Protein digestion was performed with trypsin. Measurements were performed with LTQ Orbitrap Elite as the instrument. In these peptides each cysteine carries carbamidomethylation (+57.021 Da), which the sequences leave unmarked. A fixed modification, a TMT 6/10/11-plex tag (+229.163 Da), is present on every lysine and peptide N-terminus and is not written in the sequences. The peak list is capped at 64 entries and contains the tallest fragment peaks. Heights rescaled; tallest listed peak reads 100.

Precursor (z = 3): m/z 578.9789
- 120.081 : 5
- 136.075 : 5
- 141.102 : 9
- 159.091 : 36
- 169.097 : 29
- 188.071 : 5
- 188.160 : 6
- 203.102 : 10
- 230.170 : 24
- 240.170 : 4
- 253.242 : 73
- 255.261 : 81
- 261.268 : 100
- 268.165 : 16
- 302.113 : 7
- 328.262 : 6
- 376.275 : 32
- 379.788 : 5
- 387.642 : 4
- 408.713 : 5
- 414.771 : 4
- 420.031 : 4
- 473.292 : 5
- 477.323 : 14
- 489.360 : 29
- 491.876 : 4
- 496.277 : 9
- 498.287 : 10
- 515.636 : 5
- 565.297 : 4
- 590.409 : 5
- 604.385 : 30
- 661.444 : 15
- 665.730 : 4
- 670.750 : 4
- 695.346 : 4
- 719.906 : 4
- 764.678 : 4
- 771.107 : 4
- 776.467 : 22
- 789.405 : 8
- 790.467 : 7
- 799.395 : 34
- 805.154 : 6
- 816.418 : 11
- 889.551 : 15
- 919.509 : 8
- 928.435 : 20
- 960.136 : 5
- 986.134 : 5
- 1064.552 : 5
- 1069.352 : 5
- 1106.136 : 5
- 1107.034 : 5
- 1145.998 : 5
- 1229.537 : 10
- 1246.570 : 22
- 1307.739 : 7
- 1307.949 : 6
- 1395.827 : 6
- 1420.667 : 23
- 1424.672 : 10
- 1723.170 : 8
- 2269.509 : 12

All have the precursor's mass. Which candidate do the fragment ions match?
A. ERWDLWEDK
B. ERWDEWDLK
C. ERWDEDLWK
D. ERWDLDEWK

Answer: B

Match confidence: very high, 98%
Peak assignments: [(376.275, "y1 +K"), (489.360, "y2 +L"), (604.385, "y3 +D"), (790.467, "y4 +W"), (919.509, "y5 +E"), (816.418, "b4"), (408.713, "b4^2+"), (1246.570, "b7 +EWD"), (498.287, "b2-17"), (799.395, "b4-17"), (928.435, "b5-17"), (1229.537, "b7-17"), (159.091, "immonium W"), (230.170, "intact tag")]